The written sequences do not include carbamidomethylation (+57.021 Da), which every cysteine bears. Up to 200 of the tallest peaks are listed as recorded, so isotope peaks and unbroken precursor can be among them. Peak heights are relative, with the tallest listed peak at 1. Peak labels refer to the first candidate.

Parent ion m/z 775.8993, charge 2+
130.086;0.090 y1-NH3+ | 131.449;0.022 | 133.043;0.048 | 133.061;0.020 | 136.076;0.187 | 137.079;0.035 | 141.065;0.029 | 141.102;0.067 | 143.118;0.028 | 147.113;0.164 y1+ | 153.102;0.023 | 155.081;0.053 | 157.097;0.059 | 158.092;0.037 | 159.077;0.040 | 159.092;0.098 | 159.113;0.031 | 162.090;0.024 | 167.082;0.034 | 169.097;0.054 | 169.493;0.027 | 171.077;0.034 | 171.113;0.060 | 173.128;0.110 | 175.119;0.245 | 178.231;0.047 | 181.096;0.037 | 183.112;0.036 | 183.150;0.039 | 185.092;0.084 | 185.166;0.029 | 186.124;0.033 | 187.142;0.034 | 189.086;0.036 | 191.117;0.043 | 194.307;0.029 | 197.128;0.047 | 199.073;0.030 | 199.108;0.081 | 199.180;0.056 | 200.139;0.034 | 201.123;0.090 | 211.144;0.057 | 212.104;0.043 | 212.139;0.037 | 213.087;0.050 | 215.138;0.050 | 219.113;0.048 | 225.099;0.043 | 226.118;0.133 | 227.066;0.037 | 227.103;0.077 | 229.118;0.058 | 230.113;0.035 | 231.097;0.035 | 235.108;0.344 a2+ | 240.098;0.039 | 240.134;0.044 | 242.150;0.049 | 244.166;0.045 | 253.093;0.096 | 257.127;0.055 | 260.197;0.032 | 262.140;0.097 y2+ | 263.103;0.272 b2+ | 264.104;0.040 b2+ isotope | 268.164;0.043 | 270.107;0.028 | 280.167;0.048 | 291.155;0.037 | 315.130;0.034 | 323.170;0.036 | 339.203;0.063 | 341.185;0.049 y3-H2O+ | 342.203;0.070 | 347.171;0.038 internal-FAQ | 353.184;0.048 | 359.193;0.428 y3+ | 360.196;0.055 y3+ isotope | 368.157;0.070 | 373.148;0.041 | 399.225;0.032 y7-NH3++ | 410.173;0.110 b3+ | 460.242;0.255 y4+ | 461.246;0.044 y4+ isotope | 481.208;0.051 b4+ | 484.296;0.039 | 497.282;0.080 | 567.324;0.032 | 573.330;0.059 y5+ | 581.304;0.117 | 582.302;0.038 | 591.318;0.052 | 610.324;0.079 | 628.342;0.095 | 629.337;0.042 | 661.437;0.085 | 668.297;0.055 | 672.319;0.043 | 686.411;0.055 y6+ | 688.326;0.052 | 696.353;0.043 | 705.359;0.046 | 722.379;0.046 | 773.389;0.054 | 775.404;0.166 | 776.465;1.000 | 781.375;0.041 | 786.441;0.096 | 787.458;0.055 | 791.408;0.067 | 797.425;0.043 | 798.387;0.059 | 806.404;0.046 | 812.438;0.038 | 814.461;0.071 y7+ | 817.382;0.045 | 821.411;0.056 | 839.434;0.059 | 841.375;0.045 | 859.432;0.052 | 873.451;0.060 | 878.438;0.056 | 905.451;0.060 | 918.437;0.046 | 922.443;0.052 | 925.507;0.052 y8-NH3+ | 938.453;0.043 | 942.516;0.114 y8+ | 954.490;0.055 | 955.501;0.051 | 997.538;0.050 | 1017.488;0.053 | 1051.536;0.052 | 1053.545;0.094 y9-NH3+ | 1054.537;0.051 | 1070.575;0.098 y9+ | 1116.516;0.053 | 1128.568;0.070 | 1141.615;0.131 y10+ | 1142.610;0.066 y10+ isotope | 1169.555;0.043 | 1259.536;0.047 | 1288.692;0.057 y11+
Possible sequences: {"DFFAQQQLLTPDK": "confident"}
Mods: none
Elemental formula: C71H107N17O22
Bonds covered: 11 of 12
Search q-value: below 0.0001
Organism: Mus musculus
Precursor neutral mass: 1549.784 Da

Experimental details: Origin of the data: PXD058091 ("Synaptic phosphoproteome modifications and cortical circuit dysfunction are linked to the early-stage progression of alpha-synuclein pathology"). The sample was sourced from Mus musculus. Sample details: strain: C57; material: sensorimotor cortex homogenate; treatment: alpha-synuclein preformed fibrils; time: 3 months post-injection; extract: phosphopeptide enrichment (PolyMAC). The proteins were cleaved with trypsin. Acquisition details: instrument Orbitrap Fusion Lumos, fragmentation HCD.